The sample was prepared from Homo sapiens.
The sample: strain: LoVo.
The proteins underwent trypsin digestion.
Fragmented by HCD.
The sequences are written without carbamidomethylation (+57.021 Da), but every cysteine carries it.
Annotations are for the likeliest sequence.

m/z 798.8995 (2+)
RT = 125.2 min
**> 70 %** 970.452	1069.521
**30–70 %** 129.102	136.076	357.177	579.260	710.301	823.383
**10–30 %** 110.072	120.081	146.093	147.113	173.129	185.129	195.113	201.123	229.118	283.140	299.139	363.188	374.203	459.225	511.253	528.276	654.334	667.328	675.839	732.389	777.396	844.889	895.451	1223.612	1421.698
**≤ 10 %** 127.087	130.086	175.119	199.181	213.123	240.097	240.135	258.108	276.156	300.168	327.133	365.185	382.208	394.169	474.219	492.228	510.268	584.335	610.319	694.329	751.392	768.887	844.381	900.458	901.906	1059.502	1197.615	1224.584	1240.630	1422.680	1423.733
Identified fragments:
ion	m/z
y1	147.113
y2	276.156
y3	363.188
y4	492.228
y5	579.260
y6	710.301
y7	823.383
y8	970.452
y9	1069.521
y10	1240.630
b2	229.118
b3	357.177
b4	528.276
y1-H2O	129.102
y1-NH3	130.086
y4-H2O	474.219
y11-H2O++	675.839
b4-H2O	510.268
b4-NH3	511.253
b5-NH3	610.319
a2	201.123
EQ-H2O internal	240.097
EQ internal	258.108
QK[+43.0058] internal	300.168
imm F	120.081
Peptide: VEQK[+43.0058]VFLMSESEK (highly likely)
Molecular formula: C69H113N17O24S
Mass error: -1.3 ppm
Source protein: Probable ATP-dependent RNA helicase DDX23 (DDX23, Q9BUQ8)
Location: 639-651
Precursor neutral mass: 1595.784 Da